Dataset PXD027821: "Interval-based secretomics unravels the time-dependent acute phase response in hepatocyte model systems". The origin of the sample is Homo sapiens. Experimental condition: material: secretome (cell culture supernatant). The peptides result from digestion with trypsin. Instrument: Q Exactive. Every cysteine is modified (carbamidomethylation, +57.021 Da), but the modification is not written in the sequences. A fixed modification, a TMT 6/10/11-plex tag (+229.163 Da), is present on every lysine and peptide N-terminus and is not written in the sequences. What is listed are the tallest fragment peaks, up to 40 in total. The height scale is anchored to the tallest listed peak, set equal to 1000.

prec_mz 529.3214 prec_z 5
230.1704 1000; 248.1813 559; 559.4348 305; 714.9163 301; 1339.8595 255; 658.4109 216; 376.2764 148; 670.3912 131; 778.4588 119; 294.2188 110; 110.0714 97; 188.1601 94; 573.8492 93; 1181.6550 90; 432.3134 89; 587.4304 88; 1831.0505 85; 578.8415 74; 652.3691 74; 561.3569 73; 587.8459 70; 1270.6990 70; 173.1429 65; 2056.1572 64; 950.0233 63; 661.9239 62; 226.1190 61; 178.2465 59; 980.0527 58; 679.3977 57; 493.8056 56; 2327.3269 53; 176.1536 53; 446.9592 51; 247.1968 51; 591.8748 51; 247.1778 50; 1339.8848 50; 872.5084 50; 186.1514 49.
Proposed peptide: KPQSSSTEPARKPGQK (almost certain)
Formula: C104[13C]16H204N28[15N]4O33; Calculated monoisotopic mass: 2641.5687 Da; Precursor error: +0.7 ppm; Matched intensity: 54%; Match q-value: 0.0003; Protein match: Hepatoma-derived growth factor-related protein 2 (HDGFL2, Q7Z4V5); Residues: 415-430; Species: Homo sapiens; Measured neutral mass: 2641.571 Da
Labelled peaks: [(230.1704, "cleaved tag"), (294.2188, "b1++"), (376.2764, "y1"), (493.8056, "b5++"), (559.4348, "a1"), (561.3569, "y3"), (578.8415, "b7-H2O++"), (587.4304, "b1"), (587.8459, "b7++"), (652.3691, "b8++"), (658.4109, "y4"), (661.9239, "y8-NH3++"), (872.5084, "y12++"), (980.0527, "y14++"), (1339.8595, "y8"), (1831.0505, "y13"), (2056.1572, "y15")]